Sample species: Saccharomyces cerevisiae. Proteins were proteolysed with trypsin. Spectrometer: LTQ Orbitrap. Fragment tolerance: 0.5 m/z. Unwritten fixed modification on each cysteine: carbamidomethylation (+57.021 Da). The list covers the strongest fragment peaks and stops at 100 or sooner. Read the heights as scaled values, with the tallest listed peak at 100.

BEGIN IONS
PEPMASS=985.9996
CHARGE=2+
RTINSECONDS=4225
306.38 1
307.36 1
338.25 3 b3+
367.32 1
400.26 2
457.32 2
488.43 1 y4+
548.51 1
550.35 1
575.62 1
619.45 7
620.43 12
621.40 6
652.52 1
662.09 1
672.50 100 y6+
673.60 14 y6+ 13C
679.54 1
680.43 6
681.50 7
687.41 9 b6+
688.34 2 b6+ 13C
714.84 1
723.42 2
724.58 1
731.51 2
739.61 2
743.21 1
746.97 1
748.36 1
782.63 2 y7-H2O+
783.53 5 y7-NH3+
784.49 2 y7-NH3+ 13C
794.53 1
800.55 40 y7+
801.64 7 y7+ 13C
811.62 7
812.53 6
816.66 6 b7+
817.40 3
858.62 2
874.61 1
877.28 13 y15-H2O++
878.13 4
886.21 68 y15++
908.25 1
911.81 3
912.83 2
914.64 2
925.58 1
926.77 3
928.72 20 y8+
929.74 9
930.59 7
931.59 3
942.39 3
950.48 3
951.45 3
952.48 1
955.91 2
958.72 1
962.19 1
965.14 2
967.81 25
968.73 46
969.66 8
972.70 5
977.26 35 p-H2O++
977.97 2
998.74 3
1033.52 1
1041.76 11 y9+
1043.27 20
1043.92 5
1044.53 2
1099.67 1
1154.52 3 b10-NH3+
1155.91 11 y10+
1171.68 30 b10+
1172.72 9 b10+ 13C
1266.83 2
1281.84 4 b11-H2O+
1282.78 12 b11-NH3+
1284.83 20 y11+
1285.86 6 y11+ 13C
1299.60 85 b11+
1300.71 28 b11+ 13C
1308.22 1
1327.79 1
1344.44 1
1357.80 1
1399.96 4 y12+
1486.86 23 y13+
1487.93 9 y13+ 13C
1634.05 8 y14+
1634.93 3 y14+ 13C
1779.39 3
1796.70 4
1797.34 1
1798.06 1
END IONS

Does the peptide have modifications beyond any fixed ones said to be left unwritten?
No, none to report.

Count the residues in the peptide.
17 residues long.

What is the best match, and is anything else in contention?
ISHFSDENLQQPSSLLR, probability 99%